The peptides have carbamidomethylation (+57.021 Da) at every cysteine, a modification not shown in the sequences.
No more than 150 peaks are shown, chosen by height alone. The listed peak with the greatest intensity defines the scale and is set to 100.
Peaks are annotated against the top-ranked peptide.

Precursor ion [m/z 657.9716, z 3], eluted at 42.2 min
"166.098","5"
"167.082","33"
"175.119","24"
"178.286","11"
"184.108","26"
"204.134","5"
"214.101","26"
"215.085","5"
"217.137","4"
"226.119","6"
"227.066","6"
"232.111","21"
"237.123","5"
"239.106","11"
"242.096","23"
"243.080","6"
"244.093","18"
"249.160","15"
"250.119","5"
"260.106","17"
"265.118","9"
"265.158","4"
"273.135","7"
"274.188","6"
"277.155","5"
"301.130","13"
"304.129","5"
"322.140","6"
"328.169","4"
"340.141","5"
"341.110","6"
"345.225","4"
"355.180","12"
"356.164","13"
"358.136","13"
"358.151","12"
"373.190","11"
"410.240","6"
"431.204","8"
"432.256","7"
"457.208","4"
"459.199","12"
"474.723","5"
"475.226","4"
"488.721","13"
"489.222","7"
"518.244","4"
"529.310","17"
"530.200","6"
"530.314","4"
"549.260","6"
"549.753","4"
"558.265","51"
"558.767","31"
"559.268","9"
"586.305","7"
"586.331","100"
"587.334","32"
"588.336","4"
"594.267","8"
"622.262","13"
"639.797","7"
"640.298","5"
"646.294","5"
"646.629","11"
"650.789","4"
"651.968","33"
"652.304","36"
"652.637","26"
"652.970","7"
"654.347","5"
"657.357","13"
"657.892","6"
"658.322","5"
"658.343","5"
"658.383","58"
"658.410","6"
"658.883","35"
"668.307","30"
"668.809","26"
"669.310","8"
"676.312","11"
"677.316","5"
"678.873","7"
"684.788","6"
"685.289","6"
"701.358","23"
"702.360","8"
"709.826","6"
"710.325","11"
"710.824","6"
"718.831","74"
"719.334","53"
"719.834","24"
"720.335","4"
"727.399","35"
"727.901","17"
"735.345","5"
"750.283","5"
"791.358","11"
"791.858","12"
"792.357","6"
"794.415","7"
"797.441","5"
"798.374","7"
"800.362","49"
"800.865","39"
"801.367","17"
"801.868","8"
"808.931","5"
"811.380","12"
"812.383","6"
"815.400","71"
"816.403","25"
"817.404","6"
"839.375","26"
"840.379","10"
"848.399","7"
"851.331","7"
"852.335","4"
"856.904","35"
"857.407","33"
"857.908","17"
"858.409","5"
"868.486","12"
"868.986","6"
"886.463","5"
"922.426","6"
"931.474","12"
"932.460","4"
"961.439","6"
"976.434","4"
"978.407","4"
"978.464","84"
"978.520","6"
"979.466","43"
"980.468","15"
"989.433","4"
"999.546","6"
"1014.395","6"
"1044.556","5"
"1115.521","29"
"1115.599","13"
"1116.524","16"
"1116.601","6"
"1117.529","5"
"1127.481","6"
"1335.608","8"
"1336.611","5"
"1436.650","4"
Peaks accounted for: 175.119 y1 | 274.188 y2 | 345.225 y3 | 432.256 y4 | 529.310 y5 | 265.158 y5++ | 586.331 y6 | 701.358 y7 | 815.400 y8 | 978.464 y9 | 1115.521 y10 | 558.265 y10++ | 639.797 y11++ | 1335.608 y12 | 668.307 y12++ | 1436.650 y13 | 718.831 y13++ | 800.362 y14++ | 856.904 y15++ | 922.426 y16++ | 260.106 b2 | 373.190 b3 | 798.374 y8-NH3 | 961.439 y9-NH3 | 549.260 y10-H2O++ | 549.753 y10-NH3++ | 709.826 y13-H2O++ | 710.325 y13-NH3++ | 791.358 y14-H2O++ | 848.399 y15-NH3++ | 242.096 b2-H2O | 243.080 b2-NH3 | 355.180 b3-H2O | 356.164 b3-NH3 | 518.244 b4-H2O | 676.312 b6-H2O | 839.375 b7-H2O | 976.434 b8-H2O | 488.721 b8-H2O++ | 684.788 b11-H2O++ | 232.111 a2 | 651.968 precursor-H2O+++ | 237.123 internal-YT-CO | 249.160 internal-LY-CO | 265.118 internal-YT | 273.135 internal-YH-CO | 277.155 internal-LY | 301.130 internal-YH | 304.129 internal-YTG-H2O | 322.140 internal-YTG | 358.151 internal-GYH | 459.199 internal-TGYH | 530.200 internal-HYND | 489.222 b8-H2O++ M+1 | 530.314 y5 M+1 | 558.767 y10++ M+1 | 559.268 y10++ M+2 | 587.334 y6 M+1 | 588.336 y6 M+2 | 640.298 y11++ M+1 | 652.304 precursor-H2O+++ M+1 | 652.637 precursor-H2O+++ M+2 | 652.970 precursor-H2O+++ M+3 | 668.809 y12++ M+1 | 669.310 y12++ M+2 | 677.316 b6-H2O M+1 | 685.289 b11-H2O++ M+1 | 702.360 y7 M+1 | 710.824 y13-NH3++ M+1 | 719.334 y13++ M+1 | 719.834 y13++ M+2 | 720.335 y13++ M+3 | 791.858 y14-H2O++ M+1 | 792.357 y14-H2O++ M+2 | 800.865 y14++ M+1 | 801.367 y14++ M+2 | 801.868 y14++ M+3 | 816.403 y8 M+1 | 817.404 y8 M+2 | 840.379 b7-H2O M+1 | 857.407 y15++ M+1 | 857.908 y15++ M+2 | 858.409 y15++ M+3 | 979.466 y9 M+1 | 980.468 y9 M+2 | 1116.524 y10 M+1 | 1117.529 y10 M+2 | 1336.611 y12 M+1
Leading candidate: QMLYTGYHYNDGPSAVR [near certain]
Mods: none | Calculated mass: 1970.8945 Da | Share of listed intensity explained: 72% | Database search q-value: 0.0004 | Protein's organism: Escherichia coli | Measured neutral mass: 1970.893 Da | Residues whose order the peaks leave open: none

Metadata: The origin of the sample is Escherichia coli. Recorded for this sample: run type: fraction series; strain: K12; material: affinity pull-down eluate from cell lysate; genotype: SPA-tagged nusG; treatment: anti-FLAG pull-down, bait NusG; extract: sulfo-SDA crosslinked tryptic peptides, peptide size exclusion fraction; fraction: SEC fraction 10. The enzyme used for digestion was trypsin. The experiment used Orbitrap Fusion Lumos as its mass spectrometer.